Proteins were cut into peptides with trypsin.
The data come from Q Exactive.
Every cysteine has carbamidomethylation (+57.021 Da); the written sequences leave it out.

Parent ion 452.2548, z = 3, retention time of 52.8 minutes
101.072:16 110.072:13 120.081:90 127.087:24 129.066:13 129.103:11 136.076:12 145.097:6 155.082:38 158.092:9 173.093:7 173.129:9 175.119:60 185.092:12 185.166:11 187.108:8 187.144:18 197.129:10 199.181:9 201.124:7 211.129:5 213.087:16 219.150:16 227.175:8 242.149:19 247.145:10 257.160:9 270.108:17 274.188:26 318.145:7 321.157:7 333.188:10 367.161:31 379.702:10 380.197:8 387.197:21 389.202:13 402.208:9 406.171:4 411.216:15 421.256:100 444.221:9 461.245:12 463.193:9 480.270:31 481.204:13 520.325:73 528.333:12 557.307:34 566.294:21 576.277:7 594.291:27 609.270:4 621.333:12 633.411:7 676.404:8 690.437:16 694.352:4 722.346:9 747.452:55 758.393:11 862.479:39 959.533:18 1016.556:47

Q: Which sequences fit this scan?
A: GAIPGPDGGLVFVR, confident, 99%

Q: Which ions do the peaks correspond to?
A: y1 = 175.12, y2 = 274.19, y3 = 421.26, y3++ = 211.13, y4 = 520.33, y5 = 633.41, y6 = 690.44, y7 = 747.45, y8 = 862.48, y9 = 959.53, y9++ = 480.27, y10 = 1016.56, y11++ = 557.31, b2 = 129.07, b3 = 242.15, b9 = 722.35, y1-NH3 = 158.09, y2-NH3 = 257.16, a2 = 101.07, a9 = 694.35, int. PG-CO = 127.09, int. PG = 155.08, int. PD-CO = 185.09, int. PD = 213.09, int. VF-CO = 219.15, int. VF = 247.15, int. GPD = 270.11, int. PGPD = 367.16, int. PGPDGG = 481.20, imm F = 120.08

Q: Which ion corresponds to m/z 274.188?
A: The signal at m/z 274.188 corresponds to y2, namely the last 2 residues (VR), charge 1+.

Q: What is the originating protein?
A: Large ribosomal subunit protein uL3 (rplC, Q0RRS1), residues 196 to 209.

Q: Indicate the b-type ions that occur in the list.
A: b2, b3 and b9.